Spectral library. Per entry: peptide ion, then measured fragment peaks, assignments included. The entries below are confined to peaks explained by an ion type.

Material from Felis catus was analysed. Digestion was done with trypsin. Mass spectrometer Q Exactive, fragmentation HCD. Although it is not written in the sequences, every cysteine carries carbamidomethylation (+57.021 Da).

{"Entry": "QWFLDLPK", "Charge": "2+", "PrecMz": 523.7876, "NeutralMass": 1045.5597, "peakList": [[101.071, 6, "a1"], [120.081, 90, "F immonium"], [129.103, 22, "y1-H2O"], [130.086, 6, "y1-NH3"], [147.113, 17, "y1"], [159.092, 10, "W immonium"], [183.149, 5, "internal LP-CO"], [211.144, 2, "internal LP"], [226.155, 21, "y2-H2O"], [233.165, 13, "internal FL-CO"], [244.165, 100, "y2"], [261.160, 5, "internal FL"], [287.150, 14, "a2"], [297.135, 18, "b2-H2O"], [298.115, 10, "b2-NH3"], [315.145, 4, "b2"], [357.249, 27, "y3"], [366.717, 2, "y6(2+)"], [376.187, 21, "internal FLD"], [444.203, 5, "b3-H2O"], [445.185, 9, "b3-NH3"], [472.276, 27, "y4"], [514.782, 35, "parent-H2O(2+)"], [557.290, 5, "b4-H2O"], [585.361, 28, "y5"], [672.314, 43, "b5-H2O"], [732.428, 37, "y6"], [785.398, 11, "b6-H2O"], [918.502, 2, "y7"]]}
Confidence: secure